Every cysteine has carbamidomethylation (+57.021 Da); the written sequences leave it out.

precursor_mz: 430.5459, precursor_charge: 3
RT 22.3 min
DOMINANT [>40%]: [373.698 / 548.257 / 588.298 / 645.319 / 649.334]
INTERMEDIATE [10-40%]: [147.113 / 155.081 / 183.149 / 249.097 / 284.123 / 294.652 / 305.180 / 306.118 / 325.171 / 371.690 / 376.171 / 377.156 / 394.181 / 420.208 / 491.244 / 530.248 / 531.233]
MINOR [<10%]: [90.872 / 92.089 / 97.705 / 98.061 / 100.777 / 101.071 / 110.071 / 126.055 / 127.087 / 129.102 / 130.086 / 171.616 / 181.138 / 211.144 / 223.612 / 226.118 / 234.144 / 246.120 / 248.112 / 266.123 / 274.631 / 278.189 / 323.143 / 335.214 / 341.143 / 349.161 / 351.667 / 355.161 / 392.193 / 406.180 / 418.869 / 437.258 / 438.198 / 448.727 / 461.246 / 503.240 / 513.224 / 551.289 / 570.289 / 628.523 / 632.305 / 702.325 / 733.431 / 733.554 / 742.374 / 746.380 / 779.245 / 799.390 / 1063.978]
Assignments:
147.11: y1 +K
234.14: y2 +S
305.18: y3 +A
420.21: y4 +D
588.30: y6 +PA
294.65: y6^2
742.37: y8 +PG
371.69: y8^2
448.73: y10^2 +PG
266.12: b2 +QH
323.14: b3 +G
394.18: b4 +A
491.24: b5 +P
246.12: b5^2
548.26: b6 +G
274.63: b6^2
645.32: b7 +P
702.33: b8 +G
351.67: b8^2
799.39: b9 +P
129.10: y1-H2O
130.09: y1-NH3
570.29: y6-H2O
248.11: b2-H2O
249.10: b2-NH3
306.12: b3-NH3
376.17: b4-H2O
377.16: b4-NH3
530.25: b6-H2O
531.23: b6-NH3
101.07: a1
127.09: int(PG-CO)
155.08: int(PG)
226.12: int(GAP)
284.12: int(PAD)
341.14: int(GPAD)
355.16: int(PADA)
438.20: int(PGPAD)
110.07: immonium H
Peptide call: QHGAPGPGPADASK
Est. probability: 99%
Next best: none found
Modifications: none | Formula: C54H84N18O19 | Error: -0.1 ppm | Explained intensity: 62% | Bonds covered: 12 of 13 | Source protein: Filamin-A (FLNA, P21333) | Position in protein: 2546-2559 | Organism: Homo sapiens | Precursor neutral mass: 1288.616 Da

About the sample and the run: The sample material stems from Homo sapiens. Conditions of this sample: strain: HCA2-hTert; material: primary fibroblasts; genotype: wild type; treatment: heavy SILAC labeling (13C6 Arg, 13C6 Lys); time: 4 days of labeling; medium: SILAC MEM with 15% dialyzed FBS; setting: confluent quiescent culture; fraction: 2. For these spectra the fragmentation method was HCD.